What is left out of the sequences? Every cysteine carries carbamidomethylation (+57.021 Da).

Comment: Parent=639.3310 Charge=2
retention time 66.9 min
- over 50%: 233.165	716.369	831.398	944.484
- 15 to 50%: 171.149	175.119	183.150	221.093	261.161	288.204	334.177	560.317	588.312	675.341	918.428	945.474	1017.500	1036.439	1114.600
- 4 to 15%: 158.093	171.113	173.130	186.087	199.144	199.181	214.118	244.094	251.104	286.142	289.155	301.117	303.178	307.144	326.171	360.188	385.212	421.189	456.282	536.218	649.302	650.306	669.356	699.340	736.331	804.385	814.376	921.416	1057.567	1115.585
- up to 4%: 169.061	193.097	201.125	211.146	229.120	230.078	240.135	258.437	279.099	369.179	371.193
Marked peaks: y1 (175.12) | y2 (288.20) | y5 (588.31) | y6 (716.37) | y7 (831.40) | y8 (944.48) | y9 (1057.57) | y10 (1114.60) | b2 (221.09) | b3 (334.18) | y1-NH3 (158.09) | y5-NH3²⁺ (286.14) | y6-NH3 (699.34) | y7-NH3 (814.38) | a2 (193.10) | internal GL (171.11) | internal QG (186.09) | internal ID-CO (201.13) | internal ID (229.12) | internal DQ (244.09) | internal DQG (301.12)
Best match: YGLIDQGNELR - 90%
Chemical formula: C55H88N16O19 | Calculated mass: 1276.6412 Da | Mass error: +4.9 ppm | Bonds covered: 8 of 10 | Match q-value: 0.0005 | Protein: Signal peptidase complex subunit 3 (THAPSDRAFT_9852, B8CCG8) | Measured neutral mass: 1276.647 Da
Probable second peptide in the scan: VVDGIGQPIDGGASLDNCK [z=3] - b2 (199.14) | y2 (307.14) | b4 (371.19) | y3 (421.19) | y4 (536.22) | y5 (649.30) | b7 (669.36) | y6 (736.33) | y9 (921.42) | y10 (1036.44)

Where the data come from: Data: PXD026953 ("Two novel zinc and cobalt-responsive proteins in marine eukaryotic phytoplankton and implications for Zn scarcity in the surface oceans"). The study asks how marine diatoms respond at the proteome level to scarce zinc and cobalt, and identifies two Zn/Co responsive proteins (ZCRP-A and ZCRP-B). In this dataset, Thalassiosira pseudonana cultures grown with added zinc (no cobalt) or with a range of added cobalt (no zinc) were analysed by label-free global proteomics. Conditions of this sample: organism: Thalassiosira pseudonana; strain: CCMP1335; material: whole cells; treatment: cobalt added (no zinc); time: log phase; medium: EDTA-buffered trace metal seawater medium. Proteolysis was carried out with trypsin. MS used: Q Exactive.